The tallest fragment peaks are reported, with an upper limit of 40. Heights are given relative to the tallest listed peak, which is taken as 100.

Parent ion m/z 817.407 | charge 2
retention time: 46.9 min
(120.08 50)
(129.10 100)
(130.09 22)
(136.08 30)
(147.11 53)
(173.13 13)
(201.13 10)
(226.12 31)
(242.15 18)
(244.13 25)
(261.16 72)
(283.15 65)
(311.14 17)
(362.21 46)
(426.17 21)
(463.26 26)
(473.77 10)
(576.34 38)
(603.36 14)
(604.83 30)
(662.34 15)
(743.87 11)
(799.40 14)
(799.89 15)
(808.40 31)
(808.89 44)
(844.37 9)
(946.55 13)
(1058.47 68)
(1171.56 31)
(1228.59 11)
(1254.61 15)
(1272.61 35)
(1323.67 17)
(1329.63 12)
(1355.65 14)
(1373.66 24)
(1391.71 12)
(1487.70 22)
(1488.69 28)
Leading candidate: FYDFDRVDLTTNK
Est. probability: 0.99
Mods: none; Molecular formula: C74H108N18O24; Share of listed intensity explained: 84%; Backbone bonds with an ion: 10 of 12; Order not fixed by the main ion series: F4-D5, V7-D8
Ion assignments:
- imm F, 120.08
- y1-H2O, 129.10
- y1-NH3, 130.09
- imm Y, 136.08
- y1, 147.11
- y2-NH3, 244.13
- y2, 261.16
- a2, 283.15
- b2, 311.14
- y3, 362.21
- b3, 426.17
- y4, 463.26
- y8++, 473.77
- y5, 576.34
- y10++, 604.83
- y11++, 662.34
- y12++, 743.87
- p-H2O++, 808.40
- p-NH3++, 808.89
- b6, 844.37
- y8, 946.55
- b8, 1058.47
- b9, 1171.56
- b10-H2O, 1254.61
- b10, 1272.61
- y11, 1323.67
- b11-H2O, 1355.65
- b11, 1373.66
- b12, 1487.70

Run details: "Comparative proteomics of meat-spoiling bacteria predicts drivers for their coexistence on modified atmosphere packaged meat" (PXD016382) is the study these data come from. Experimental condition: material: bacterial cells; medium: meat simulation medium; time: exponential growth phase. The protease used was trypsin. For these measurements the instrument was Q Exactive HF-X and fragmentation was done by HCD.